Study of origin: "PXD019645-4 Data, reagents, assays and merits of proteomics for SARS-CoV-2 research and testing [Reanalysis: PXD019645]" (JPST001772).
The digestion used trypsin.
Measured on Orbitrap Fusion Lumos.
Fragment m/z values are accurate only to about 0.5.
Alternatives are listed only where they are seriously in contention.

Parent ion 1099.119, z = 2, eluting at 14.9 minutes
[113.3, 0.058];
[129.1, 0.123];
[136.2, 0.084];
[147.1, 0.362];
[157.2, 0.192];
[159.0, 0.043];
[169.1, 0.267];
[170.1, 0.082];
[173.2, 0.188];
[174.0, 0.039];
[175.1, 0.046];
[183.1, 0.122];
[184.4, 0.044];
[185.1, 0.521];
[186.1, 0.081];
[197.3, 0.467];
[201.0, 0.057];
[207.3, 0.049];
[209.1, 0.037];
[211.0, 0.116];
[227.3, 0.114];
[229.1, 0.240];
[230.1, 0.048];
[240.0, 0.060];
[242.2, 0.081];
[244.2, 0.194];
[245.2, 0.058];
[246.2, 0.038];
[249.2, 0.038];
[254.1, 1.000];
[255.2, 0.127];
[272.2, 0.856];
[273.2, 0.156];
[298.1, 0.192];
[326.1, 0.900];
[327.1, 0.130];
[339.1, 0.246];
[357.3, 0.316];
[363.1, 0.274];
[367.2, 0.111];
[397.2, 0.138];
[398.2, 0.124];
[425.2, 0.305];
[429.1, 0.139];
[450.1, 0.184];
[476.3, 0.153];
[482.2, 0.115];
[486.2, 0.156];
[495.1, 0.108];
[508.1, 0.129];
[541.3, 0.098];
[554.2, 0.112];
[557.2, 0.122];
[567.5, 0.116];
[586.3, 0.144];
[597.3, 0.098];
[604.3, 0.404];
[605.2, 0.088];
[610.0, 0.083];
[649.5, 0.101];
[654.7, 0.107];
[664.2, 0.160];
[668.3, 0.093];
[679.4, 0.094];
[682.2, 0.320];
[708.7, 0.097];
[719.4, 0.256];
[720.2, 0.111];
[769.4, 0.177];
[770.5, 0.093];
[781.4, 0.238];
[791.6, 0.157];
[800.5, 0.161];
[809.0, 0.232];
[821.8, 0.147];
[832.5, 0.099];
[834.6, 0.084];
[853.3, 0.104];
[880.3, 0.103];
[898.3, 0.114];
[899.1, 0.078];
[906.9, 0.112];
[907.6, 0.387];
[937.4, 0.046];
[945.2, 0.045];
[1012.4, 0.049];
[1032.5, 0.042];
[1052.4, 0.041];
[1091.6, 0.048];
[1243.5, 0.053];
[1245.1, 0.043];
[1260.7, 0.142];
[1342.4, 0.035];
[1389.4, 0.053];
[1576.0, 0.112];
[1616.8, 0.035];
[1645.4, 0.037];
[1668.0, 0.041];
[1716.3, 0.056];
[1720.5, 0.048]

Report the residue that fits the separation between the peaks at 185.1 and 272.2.
The gap comes to 87.1. The residue that fits is serine (S), residue mass 87.0.

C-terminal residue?
Lysine (K)

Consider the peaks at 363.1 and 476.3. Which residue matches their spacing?
Gap: 113.2 | Match: leucine or isoleucine (L/I) | Residue mass: 113.1

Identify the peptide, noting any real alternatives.
IASLPVEVQEVSLLDKITDK 0.99

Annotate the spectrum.
y1-H2O (129.1); y1 (147.1); a2 (157.2); b2 (185.1); a3 (244.2); b3-H2O (254.1); b3 (272.2); a4 (357.3); y3 (363.1); b4-H2O (367.2); y4 (476.3); b5 (482.2); y5-H2O (586.3); y5 (604.3); y5 isotope (605.2); y6 (719.4); y6 isotope (720.2); a8 (781.4); y14^2+ (809.0); y7 (832.5); y16^2+ (906.9); b9 (937.4); y9 (1032.5); y11 (1260.7); y14 (1616.8)

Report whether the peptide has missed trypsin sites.
1 altogether: after K16.